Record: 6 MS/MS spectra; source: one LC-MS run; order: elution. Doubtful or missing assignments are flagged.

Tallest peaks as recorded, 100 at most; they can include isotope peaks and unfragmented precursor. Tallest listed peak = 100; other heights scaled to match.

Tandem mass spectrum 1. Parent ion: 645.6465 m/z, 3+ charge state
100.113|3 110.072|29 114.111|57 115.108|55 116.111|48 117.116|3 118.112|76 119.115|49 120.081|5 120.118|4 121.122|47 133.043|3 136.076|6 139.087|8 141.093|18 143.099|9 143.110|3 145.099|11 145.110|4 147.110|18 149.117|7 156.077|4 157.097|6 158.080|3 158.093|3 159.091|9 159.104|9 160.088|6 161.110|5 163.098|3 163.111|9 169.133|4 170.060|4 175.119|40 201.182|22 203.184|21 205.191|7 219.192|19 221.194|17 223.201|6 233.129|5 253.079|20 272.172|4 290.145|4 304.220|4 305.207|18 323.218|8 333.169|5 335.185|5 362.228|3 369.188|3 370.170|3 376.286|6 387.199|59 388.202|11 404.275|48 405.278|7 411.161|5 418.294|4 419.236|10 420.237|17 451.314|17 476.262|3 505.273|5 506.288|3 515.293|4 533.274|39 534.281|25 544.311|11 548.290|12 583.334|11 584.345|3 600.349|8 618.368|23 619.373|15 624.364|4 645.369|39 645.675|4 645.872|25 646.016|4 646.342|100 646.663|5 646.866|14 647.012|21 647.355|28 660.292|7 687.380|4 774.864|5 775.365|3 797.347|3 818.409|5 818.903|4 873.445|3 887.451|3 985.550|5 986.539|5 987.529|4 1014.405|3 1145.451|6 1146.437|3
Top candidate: (itraq8)-VPYGSLGC(cam)HGTDPN(deam)R
Conf.: 98%
Next best: none close
Annotation: 118.112 is tag reporter, 387.199 is y3, 114.111 is tag reporter, 115.108 is tag reporter, 119.115 is tag reporter, 116.111 is tag reporter, 404.275 is b1, 121.122 is tag reporter, 175.119 is y1, 110.072 is imm(H), 388.202 is y3 isotope, 405.278 is b1 isotope, 660.292 is y6, 136.076 is imm(Y), 376.286 is a1, 411.161 is internal-HGTD, 774.864 is b12 2+, 290.145 is y2, 120.118 is tag reporter, 133.043 is imm(C(cam)), 797.347 is y7, 369.188 is y3-H2O, 370.170 is y3-NH3, 775.365 is b12 2+ isotope, 117.116 is tag reporter, 158.093 is y1-NH3, 1014.405 is y9

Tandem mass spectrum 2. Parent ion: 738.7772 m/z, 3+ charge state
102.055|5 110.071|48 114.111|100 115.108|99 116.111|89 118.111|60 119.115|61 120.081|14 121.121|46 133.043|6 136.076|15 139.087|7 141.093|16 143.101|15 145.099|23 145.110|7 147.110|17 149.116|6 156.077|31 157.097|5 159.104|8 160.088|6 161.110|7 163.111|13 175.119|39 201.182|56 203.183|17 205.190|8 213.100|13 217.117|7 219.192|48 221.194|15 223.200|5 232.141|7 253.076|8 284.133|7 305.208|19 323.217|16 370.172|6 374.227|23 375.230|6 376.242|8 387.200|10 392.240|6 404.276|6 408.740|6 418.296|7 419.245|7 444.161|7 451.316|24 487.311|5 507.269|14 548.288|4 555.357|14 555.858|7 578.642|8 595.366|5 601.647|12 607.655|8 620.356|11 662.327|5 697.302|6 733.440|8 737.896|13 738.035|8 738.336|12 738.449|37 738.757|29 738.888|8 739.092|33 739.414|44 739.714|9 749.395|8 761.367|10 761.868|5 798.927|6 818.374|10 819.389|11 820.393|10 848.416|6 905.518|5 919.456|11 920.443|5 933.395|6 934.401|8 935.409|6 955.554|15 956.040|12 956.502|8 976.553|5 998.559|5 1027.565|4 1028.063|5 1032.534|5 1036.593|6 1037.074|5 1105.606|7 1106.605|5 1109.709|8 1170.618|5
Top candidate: (itraq8)-SDLLTAAEPEK(itraq8)K(itraq8)
Conf.: 90%
Next best: none close
Annotation: 114.111 is tag reporter, 115.108 is tag reporter, 116.111 is tag reporter, 119.115 is tag reporter, 118.111 is tag reporter, 121.121 is tag reporter, 451.316 is y1, 507.269 is b2, 555.357 is y4 2+, 620.356 is b3, 733.440 is b4, 1109.709 is y4, 1105.606 is b8, 555.858 is y4 2+ isotope, 392.240 is b1, 905.518 is b6, 976.553 is b7, 102.055 is imm(E), 1106.605 is b8 isotope

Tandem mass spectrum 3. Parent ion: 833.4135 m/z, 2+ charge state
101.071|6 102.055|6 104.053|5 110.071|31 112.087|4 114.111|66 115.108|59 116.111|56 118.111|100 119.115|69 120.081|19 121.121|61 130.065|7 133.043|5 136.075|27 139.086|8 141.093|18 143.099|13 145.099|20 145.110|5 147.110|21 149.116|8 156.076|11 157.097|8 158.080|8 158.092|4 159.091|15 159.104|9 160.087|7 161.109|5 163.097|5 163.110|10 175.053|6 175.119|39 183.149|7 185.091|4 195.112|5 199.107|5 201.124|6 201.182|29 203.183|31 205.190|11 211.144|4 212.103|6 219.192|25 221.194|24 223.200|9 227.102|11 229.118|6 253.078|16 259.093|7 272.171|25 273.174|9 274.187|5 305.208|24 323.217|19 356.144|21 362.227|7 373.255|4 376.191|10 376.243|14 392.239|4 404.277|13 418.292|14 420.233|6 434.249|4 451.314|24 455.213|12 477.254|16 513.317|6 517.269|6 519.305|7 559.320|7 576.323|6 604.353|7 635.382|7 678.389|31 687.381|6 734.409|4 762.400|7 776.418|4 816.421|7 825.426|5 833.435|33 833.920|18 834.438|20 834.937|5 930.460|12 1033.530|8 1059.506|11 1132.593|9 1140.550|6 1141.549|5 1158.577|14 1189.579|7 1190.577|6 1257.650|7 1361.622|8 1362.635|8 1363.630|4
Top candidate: (itraq8)-GDWLWVNDNSR
Conf.: 50%
Next best: none close
Annotation: 118.111 is tag reporter, 119.115 is tag reporter, 114.111 is tag reporter, 121.121 is tag reporter, 115.108 is tag reporter, 116.111 is tag reporter, 175.119 is y1, 305.208 is cleaved tag, 477.254 is b2, 159.091 is imm(W), 1158.577 is b7-NH3, 376.191 is y3, 1189.579 is y9, 362.227 is b1, 1190.577 is y9 isotope, 776.418 is b4, 158.092 is y1-NH3, 112.087 is imm(R-NH3)

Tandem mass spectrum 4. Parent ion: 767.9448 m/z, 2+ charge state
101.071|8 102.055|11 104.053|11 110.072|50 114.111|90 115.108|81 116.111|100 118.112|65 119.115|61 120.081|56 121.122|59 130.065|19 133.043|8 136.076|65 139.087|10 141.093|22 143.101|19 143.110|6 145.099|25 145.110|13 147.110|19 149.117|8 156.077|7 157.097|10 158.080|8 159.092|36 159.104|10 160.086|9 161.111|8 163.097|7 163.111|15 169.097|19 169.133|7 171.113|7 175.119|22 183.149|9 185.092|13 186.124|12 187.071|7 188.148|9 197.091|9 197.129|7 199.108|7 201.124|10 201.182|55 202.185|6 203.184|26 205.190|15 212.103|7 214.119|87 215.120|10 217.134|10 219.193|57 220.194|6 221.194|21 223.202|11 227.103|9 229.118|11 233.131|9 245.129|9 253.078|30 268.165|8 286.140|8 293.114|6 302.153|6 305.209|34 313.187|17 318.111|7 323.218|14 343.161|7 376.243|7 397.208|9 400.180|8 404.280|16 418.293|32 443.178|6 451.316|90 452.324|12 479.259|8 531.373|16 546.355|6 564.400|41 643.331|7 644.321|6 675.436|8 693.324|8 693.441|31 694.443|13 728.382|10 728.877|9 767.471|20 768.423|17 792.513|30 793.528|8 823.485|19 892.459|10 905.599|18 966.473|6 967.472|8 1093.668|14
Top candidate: VNVEGMLVELK(itraq8)
Conf.: 99%
Next best: none close
Annotation: 116.111 is tag reporter, 451.316 is y1, 114.111 is tag reporter, 214.119 is b2, 115.108 is tag reporter, 118.112 is tag reporter, 119.115 is tag reporter, 121.122 is tag reporter, 564.400 is y2, 693.441 is y3, 792.513 is y4, 905.599 is y5, 313.187 is b3, 1093.668 is y7, 694.443 is y3 isotope, 186.124 is a2, 102.055 is imm(E), 104.053 is imm(M), 215.120 is b2 isotope, 197.091 is b2-NH3, 675.436 is y3-H2O, 286.140 is internal-VEG, 400.180 is internal-NVEG, 343.161 is internal-NVE, 318.111 is internal-EGM, 302.153 is internal-GML

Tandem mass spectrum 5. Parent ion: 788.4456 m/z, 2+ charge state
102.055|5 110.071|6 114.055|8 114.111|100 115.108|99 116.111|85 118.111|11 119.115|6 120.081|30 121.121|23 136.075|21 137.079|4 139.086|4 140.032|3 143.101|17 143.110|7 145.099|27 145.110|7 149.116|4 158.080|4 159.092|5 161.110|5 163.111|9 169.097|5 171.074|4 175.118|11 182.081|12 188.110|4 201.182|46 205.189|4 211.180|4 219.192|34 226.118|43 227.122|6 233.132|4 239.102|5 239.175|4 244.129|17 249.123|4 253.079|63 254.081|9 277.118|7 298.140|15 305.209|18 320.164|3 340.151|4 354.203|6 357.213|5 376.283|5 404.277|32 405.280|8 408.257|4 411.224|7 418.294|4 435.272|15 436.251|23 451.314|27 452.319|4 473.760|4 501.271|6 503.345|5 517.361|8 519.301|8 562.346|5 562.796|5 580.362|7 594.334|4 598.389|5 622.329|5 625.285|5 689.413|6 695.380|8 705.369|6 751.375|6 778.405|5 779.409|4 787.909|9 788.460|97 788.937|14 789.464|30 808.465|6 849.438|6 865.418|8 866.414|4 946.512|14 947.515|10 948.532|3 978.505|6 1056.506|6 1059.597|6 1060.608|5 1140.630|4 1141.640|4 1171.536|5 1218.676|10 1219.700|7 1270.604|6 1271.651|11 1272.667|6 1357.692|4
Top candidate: (itraq8)-MWENLFK(itraq8)
Conf.: 75%
Next best: none close
Annotation: 114.111 is tag reporter, 115.108 is tag reporter, 116.111 is tag reporter, 451.314 is y1, 121.121 is tag reporter, 436.251 is b1, 118.111 is tag reporter, 865.418 is b4, 119.115 is tag reporter, 978.505 is b5, 751.375 is b3, 622.329 is b2, 598.389 is y2, 102.055 is imm(E), 159.092 is imm(W), 452.319 is y1 isotope, 1140.630 is y6, 866.414 is b4 isotope, 1141.640 is y6 isotope, 408.257 is a1, 594.334 is a2

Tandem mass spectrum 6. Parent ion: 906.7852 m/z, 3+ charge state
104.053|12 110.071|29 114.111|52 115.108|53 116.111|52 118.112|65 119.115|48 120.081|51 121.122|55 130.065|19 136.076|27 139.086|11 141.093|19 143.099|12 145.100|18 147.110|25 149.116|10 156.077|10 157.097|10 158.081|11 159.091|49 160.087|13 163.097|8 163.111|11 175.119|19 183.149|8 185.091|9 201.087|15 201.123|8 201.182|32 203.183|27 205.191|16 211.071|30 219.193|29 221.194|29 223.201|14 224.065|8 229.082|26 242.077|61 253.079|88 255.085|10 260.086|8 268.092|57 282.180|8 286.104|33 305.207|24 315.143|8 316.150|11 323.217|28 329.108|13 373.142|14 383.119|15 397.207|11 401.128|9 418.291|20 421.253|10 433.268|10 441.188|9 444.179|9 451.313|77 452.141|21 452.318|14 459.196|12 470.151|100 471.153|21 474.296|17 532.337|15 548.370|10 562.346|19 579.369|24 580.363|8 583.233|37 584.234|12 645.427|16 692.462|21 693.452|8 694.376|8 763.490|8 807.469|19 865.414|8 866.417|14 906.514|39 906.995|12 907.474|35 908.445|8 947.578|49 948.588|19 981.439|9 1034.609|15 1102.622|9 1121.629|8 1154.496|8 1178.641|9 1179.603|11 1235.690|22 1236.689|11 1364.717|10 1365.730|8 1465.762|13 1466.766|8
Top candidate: (itraq8)-QVIINTEWGAFGDN(deam)GC(cam)LDFVR selected as M+2
Conf.: 40%
Next best: none close
Annotation: 118.112 is tag reporter, 121.122 is tag reporter, 115.108 is tag reporter, 116.111 is tag reporter, 114.111 is tag reporter, 159.091 is imm(W), 119.115 is tag reporter, 175.119 is y1, 645.427 is b3, 532.337 is b2, 866.417 is y7, 433.268 is b1, 421.253 is y3, 1102.622 is b7, 981.439 is y8

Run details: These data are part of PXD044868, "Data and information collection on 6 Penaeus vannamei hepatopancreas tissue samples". Sample origin: Penaeus vannamei. The sample: material: hepatopancreas; treatment: white spot syndrome virus infection; time: 12 h post infection. Protease: trypsin. Acquisition instrument: Q Exactive HF.